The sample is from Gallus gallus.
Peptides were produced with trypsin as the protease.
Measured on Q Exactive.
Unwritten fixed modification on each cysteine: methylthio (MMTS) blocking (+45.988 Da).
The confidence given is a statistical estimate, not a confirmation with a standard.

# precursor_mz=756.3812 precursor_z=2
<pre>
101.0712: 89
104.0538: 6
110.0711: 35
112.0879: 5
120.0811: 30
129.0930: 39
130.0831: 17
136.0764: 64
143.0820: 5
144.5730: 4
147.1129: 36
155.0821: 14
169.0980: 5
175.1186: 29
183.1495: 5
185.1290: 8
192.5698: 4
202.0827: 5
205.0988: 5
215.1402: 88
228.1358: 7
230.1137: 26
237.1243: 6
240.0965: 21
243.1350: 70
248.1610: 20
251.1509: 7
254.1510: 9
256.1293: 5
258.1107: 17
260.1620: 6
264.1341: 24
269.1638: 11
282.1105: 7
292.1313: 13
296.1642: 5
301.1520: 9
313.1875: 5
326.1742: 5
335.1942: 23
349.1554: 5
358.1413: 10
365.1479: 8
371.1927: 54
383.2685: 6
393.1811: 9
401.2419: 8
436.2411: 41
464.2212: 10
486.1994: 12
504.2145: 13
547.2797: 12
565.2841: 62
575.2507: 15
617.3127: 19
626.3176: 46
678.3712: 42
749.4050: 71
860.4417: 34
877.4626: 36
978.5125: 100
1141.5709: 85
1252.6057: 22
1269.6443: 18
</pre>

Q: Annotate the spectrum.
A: 147.11 = y1; 248.16 = y2; 335.19 = y3; 436.24 = y4; 565.28 = y5; 678.37 = y6; 749.41 = y7; 877.46 = y8; 978.51 = y9; 1141.57 = y10; 1269.64 = y11; 243.14 = b2; 371.19 = b3; 547.28 = y5-18; 860.44 = y8-17; 1252.61 = y11-17; 626.32 = y11-18^2; 215.14 = a2; 185.13 = int. AI; 230.11 = int. TQ; 240.10 = int. EQ-18; 258.11 = int. EQ; 264.13 = int. QY-28; 292.13 = int. QY; 301.15 = int. TQA; 313.19 = int. QAI; 101.07 = Imm-Q; 136.08 = Imm-Y

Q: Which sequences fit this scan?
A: LEQYTQAIETSTK (prob. 99%)

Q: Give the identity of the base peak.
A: That peak, m/z 978.5125, is y9: the last 9 residues (TQAIETSTK), charge 1+.

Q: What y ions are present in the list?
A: y1, y2, y3, y4, y5, y6, y7, y8, y9, y10 and y11.

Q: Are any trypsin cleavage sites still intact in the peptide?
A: There are none.